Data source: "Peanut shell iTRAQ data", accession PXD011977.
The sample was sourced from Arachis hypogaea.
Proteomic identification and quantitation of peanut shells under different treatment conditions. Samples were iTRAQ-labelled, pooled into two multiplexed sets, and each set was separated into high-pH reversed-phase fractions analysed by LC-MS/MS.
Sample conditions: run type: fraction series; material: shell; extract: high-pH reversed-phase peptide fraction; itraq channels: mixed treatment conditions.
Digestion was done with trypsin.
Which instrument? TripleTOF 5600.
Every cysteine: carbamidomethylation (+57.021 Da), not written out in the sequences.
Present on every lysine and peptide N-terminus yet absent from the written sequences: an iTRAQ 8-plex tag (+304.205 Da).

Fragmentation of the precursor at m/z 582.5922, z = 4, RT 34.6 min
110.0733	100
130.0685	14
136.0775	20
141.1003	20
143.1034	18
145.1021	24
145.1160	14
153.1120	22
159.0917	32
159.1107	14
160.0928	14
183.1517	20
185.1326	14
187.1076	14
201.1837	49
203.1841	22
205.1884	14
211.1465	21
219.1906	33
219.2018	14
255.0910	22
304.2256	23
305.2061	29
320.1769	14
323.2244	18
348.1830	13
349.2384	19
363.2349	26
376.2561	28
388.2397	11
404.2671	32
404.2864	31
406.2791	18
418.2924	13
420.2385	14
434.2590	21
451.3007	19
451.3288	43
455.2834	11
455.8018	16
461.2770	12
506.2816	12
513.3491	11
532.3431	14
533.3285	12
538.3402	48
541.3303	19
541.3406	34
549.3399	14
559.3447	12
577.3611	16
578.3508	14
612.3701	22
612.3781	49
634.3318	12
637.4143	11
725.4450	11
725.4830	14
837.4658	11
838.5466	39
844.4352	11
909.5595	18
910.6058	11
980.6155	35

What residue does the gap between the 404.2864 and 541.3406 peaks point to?
Between the peaks lies a gap of 137.0542, matching histidine (H), for which the residue mass is 137.0589.

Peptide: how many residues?
Its length is 16 residues.

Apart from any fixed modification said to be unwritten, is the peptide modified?
Negative.

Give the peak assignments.
y3 +VSK at 637.4143 | b1 +V at 404.2864 | b2 +H at 541.3406 | b3 +A at 612.3781 | b4 2+ +I at 363.2349 | b5 +L at 838.5466 | b7 +AA at 980.6155 | b8 2+ +H at 559.3447 | a2 at 513.3491 | imm H at 110.0733

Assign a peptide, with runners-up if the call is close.
VHAILAAHPLFESVSK
Estimated probability: 0.99
Other contenders: nothing close